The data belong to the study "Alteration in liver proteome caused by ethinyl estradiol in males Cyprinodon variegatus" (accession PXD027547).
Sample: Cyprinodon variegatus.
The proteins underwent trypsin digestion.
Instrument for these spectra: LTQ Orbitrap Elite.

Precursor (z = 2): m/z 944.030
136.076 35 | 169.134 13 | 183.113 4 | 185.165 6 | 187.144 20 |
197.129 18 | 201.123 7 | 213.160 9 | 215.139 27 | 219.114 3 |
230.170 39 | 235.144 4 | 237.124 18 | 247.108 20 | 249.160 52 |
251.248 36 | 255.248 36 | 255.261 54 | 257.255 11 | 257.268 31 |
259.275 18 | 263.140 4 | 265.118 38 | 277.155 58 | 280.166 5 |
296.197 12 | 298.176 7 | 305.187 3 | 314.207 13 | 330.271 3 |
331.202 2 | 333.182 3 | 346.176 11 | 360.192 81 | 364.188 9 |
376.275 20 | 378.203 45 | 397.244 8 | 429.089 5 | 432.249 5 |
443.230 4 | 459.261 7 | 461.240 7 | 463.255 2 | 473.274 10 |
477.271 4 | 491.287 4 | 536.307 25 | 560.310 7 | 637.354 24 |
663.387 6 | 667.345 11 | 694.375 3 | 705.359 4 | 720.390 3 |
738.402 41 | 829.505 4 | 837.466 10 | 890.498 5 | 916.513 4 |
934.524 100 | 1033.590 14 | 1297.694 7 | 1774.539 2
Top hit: LYTLVTYVPVTTC(cam)K(tmt)
Certainty: 99%
Other contenders: none
Calculated mass: 1886.0426 Da; Share of listed intensity explained: 77%; Bond coverage: 11 of 13; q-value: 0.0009; Protein: Large ribosomal subunit protein eL31 (A0A3Q2E6W8); Taxon: Cyprinodon variegatus; Measured neutral mass: 1886.045 Da; Residues whose order the peaks leave open: L1-Y2, T6-Y7
Assigned peaks: 376.28 y(1), 536.31 y(2), 637.35 y(3), 738.40 y(4), 837.47 y(5), 934.52 y(6), 1033.59 y(7), 1297.69 y(9), 277.16 b(2), 378.20 b(3), 491.29 b(4), 720.39 y(4)-H2O, 916.51 y(6)-H2O, 360.19 b(3)-H2O, 473.27 b(4)-H2O, 249.16 a(2), 169.13 internal VP-CO, 183.11 internal VT-H2O, 185.17 internal LV-CO, 187.14 internal TL-CO, 197.13 internal VP, 201.12 internal VT, 213.16 internal LV, 215.14 internal TL, 235.14 internal YV-CO, 237.12 internal YT-CO, 247.11 internal YT-H2O, 263.14 internal YV, 265.12 internal YT, 280.17 internal PVT-H2O, 296.20 internal VPV, 298.18 internal PVT, 314.21 internal TLV, 346.18 internal VTY-H2O, 364.19 internal VTY, 397.24 internal VPVT, 459.26 internal YVPV, 461.24 internal TYVP, 463.26 internal VTYV, 477.27 internal YTLV, 136.08 immonium Y, 230.17 cleaved tag